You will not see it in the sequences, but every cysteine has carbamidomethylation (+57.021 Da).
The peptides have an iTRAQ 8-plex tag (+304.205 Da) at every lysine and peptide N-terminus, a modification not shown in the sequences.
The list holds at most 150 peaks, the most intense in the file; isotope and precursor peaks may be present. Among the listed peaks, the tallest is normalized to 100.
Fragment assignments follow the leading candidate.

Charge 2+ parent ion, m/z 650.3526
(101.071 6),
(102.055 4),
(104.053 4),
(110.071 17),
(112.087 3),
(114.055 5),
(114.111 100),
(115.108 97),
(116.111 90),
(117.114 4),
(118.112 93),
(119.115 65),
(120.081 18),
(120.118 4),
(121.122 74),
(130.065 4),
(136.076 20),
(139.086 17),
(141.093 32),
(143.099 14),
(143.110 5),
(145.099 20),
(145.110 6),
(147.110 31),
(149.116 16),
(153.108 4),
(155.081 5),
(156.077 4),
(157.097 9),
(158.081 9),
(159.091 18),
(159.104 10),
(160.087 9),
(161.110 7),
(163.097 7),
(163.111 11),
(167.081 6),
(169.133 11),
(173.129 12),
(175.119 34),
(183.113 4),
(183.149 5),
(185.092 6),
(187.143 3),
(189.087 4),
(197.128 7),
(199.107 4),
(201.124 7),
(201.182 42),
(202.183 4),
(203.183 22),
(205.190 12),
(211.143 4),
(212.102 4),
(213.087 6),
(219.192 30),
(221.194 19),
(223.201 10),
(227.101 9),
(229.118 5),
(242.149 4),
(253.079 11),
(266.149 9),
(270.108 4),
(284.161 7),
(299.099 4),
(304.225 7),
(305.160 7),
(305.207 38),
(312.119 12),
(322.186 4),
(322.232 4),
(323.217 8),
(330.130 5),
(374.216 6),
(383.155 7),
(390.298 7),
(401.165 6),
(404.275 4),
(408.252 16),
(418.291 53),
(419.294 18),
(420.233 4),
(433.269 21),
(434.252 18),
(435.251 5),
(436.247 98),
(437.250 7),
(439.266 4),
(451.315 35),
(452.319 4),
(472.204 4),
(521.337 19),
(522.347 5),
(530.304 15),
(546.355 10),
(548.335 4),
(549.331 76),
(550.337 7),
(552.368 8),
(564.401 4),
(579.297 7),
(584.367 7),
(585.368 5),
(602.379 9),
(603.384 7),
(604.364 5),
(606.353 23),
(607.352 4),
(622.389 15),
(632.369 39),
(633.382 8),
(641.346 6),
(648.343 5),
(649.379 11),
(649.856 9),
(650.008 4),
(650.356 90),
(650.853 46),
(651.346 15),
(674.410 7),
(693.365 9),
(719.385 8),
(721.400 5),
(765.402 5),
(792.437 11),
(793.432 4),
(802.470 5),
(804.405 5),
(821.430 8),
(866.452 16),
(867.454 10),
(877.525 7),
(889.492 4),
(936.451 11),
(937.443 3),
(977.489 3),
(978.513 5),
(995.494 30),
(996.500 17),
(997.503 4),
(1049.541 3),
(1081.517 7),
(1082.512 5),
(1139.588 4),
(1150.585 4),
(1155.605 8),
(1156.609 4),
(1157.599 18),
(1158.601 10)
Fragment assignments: y1 = 175.119; y2 = 322.186; y4 = 579.297; y6 = 765.402; y7 = 866.452; b1 = 434.252; b4 = 721.400; b5 = 792.437; b6 = 978.513; y2-NH3 = 305.160; precursor-H2O^2 = 641.346; precursor^2 = 650.356; imm. E = 102.055; imm. R-NH3 = 112.087; imm. W = 159.091; reporter = 114.111; reporter = 115.108; reporter = 116.111; reporter = 117.114; reporter = 118.112; reporter = 119.115; reporter = 120.118; reporter = 121.122; precursor^2+i = 650.853; y7+i = 867.454
Sequences that fit:
  ETSVAWFR, 90%
Modifications: only the fixed ones
Theoretical neutral mass: 1298.6926 Da
Backbone bonds with an ion: 6 of 7
Protein match: Ig-like domain-containing protein (C7M84_009012, A0A3R7P174)
Location: 1370-1377
Taxon: Penaeus vannamei
Precursor neutral mass: 1298.691 Da
Residues the ladder does not order: S3-V4

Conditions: Sampled organism(s): Penaeus vannamei. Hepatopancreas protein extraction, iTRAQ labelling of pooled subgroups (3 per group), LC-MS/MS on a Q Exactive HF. Recorded for this sample: material: hepatopancreas; treatment: white spot syndrome virus infection; time: 12 h post infection. The protease here was trypsin. Run on Q Exactive HF.